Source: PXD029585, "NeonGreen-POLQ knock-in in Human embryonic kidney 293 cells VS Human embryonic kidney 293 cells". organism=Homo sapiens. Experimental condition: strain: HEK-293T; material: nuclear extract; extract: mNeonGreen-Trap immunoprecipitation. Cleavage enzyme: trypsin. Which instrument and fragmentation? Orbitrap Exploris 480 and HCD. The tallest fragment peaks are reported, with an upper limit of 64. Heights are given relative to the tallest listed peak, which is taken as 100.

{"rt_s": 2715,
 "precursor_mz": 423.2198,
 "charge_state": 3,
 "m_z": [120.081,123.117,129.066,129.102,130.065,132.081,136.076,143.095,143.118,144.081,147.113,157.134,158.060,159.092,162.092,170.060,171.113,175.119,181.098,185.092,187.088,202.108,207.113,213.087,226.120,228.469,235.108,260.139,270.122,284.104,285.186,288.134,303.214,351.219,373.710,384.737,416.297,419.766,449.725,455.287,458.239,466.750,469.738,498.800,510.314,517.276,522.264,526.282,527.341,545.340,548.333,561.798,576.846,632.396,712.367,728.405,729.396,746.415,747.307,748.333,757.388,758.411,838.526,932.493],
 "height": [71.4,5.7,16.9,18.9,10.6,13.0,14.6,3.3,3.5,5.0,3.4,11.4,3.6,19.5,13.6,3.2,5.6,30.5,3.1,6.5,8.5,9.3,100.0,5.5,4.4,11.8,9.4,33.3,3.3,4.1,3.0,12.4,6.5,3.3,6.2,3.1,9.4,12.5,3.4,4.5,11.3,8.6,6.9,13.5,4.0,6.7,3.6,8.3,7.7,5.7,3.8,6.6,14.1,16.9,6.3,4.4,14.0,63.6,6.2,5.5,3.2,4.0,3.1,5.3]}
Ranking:
* SFTWNSELKR | 0.99
Elemental formula: C57H86N16O17
Precursor error: +1.5 ppm
Matched intensity: 56%
Bond coverage: 7 of 9
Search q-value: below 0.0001
Protein match: Zinc finger protein 174 (ZNF174, Q15697)
Taxon: Homo sapiens
Stretches of unproven order: S1-F2, N5-S6
Ions assigned: a2 at 207.113 | imm(F) at 120.081 | y6 at 746.415 | int. TW-CO at 260.139 | y1 at 175.119 | imm(W) at 159.092 | y6-NH3 at 729.396 | int. TW at 288.134 | y7-NH3²⁺ at 458.239 | y3 at 416.297 | b2 at 235.108 | y7²⁺ at 466.750 | y8²⁺ at 517.276 | y2 at 303.214 | y6²⁺ at 373.710 | y4 at 545.340 | y7 at 932.493 | y6-H2O at 728.405 | int. TW-H2O at 270.122